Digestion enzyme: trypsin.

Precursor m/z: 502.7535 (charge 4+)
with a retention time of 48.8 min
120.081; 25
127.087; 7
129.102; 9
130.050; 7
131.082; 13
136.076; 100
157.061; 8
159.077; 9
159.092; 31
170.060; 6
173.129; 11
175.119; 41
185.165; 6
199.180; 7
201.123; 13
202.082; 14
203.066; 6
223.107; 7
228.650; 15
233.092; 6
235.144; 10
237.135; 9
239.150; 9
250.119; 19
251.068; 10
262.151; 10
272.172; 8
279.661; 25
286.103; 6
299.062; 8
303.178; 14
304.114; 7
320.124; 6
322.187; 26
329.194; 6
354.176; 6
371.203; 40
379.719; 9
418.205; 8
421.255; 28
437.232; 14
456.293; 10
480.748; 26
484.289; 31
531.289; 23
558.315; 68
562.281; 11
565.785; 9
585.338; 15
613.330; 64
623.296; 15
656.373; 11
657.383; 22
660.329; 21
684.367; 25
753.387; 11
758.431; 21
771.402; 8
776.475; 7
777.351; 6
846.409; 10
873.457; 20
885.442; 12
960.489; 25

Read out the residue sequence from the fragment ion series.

For the precursor at m/z 502.7535 in charge state 4+, the neutral mass is 2006.985 Da.

The y series goes from the C-terminus, and its starting value is water plus a proton (19.018):
y1 175.119: +156.101 = R
y2 322.187: +147.068 = F
y3 421.255: +99.068 = V
y4 558.315: +137.060 = H
y5 657.383: +99.068 = V
y6 758.431: +101.048 = T
y7 873.457: +115.026 = D
y8 960.489: +87.032 = S
What is left from the last y ion to MH+: 1047.50 = an unresolved gap

b ladder (N-terminus first), start = proton (1.007):
b? 371.203: +370.196 = an unresolved gap
b? 484.289: +113.086 = L/I
b? 613.330: +129.041 = E
b? 684.367: +71.037 = A
b? 771.402: +87.035 = S
b? 885.442: +114.040 = N

b 885.442 plus y 960.489 differs from the neutral mass plus two protons by 163.07 = Y

That gives [gap 370.196]LEASNYSDTVHVFR; these steps do not settle the rest. Mass does not tell L from I, so L stands for either.

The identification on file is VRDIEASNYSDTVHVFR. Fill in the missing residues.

The gap of 370.196 is VRD, calculated 370.196.
The whole peptide comes to 2006.981 Da, against 2006.985 measured.

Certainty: 99%
Peak identities: 120.08 (b2-NH3++), 131.08 (internal AS-CO), 136.08 (immonium Y), 159.08 (internal AS), 173.13 (internal TV-CO), 175.12 (y1), 201.12 (internal TV), 202.08 (internal SN), 203.07 (internal SD), 237.14 (internal VH), 239.15 (b2-NH3), 279.66 (y4++), 286.10 (internal SDT-H2O), 304.11 (internal SDT), 322.19 (y2), 329.19 (y5++), 354.18 (b3-NH3), 371.20 (b3), 379.72 (y6++), 421.26 (y3), 437.23 (y7++), 456.29 (a4), 480.75 (y8++), 484.29 (b4), 558.32 (y4), 562.28 (y9++), 585.34 (a5), 613.33 (b5), 656.37 (a6), 657.38 (y5), 684.37 (b6), 753.39 (b7-H2O), 758.43 (y6), 771.40 (b7), 873.46 (y7), 885.44 (b8), 960.49 (y8)